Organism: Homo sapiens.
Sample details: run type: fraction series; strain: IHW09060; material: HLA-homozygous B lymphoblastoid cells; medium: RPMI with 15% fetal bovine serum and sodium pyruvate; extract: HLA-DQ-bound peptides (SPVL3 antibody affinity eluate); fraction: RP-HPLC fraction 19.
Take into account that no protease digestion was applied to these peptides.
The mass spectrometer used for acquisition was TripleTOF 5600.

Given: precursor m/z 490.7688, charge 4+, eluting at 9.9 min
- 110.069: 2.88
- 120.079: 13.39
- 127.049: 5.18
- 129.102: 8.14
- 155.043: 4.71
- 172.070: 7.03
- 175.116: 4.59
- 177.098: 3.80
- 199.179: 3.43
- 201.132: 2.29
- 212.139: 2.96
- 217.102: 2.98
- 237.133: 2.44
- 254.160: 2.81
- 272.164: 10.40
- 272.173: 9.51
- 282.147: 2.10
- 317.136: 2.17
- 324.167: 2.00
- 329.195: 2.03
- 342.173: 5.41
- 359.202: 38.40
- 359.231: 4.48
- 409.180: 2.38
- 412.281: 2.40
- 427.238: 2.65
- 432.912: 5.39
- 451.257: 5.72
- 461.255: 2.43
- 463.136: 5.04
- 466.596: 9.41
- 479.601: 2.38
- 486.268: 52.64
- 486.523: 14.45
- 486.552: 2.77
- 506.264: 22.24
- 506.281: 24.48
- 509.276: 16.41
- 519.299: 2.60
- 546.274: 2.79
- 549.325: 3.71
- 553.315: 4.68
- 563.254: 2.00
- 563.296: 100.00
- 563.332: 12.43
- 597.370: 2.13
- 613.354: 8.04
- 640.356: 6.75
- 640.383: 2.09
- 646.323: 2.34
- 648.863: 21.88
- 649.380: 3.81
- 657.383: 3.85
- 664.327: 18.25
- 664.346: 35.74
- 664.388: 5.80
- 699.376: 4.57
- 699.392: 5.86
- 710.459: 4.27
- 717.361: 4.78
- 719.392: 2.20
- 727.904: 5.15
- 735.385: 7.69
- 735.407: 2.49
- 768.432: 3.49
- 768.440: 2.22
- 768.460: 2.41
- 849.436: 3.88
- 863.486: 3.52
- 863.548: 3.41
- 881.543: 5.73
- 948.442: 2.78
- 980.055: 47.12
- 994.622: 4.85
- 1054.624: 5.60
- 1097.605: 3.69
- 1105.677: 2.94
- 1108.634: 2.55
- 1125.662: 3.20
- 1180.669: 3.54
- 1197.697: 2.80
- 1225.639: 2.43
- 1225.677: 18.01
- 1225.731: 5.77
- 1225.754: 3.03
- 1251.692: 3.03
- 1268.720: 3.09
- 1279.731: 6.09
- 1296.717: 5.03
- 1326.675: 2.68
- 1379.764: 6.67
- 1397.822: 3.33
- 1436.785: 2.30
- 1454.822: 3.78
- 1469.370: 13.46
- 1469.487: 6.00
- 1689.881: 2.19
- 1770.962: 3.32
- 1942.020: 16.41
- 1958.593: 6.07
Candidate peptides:
* GNPRKSKLICQATGFSPR | confident
Mods: none
Backbone bonds with an ion: 15 of 17
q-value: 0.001
Neutral mass: 1959.046 Da
Stretches of unproven order: G1-N2, P3-R4
Annotated peaks:
120.08 → F immonium
155.04 → b2-NH3+
172.07 → b2+
175.12 → y1+
217.10 → int(IC)
254.16 → y2-H2O+
272.17 → y2+
282.15 → y5++
324.17 → y6-NH3++
342.17 → y3-NH3+
359.20 → y3+
432.91 → b12+++
466.60 → b13+++
486.27 → prec-H2O++++
486.52 → prec-NH3++++
506.26 → y4+
546.27 → y5-NH3+
549.33 → b10++
553.32 → b5+
563.30 → y5+
613.35 → b11++
640.36 → b6+
646.32 → y6-H2O+
648.86 → b12++
664.35 → y6+
699.39 → b13++
717.36 → y7-H2O+
719.39 → b14-NH3++
727.90 → b14++
735.39 → y7+
768.43 → y14++
768.44 → b7+
863.55 → b8-H2O+
881.54 → b8+
948.44 → y9-H2O+
994.62 → b9+
1097.61 → b10+
1197.70 → a11+
1225.68 → b11+
1268.72 → a12+
1279.73 → b12-NH3+
1296.72 → b12+
1379.76 → b13-H2O+
1397.82 → b13+
1436.79 → b14-H2O+
1454.82 → b14+
1770.96 → y16-H2O+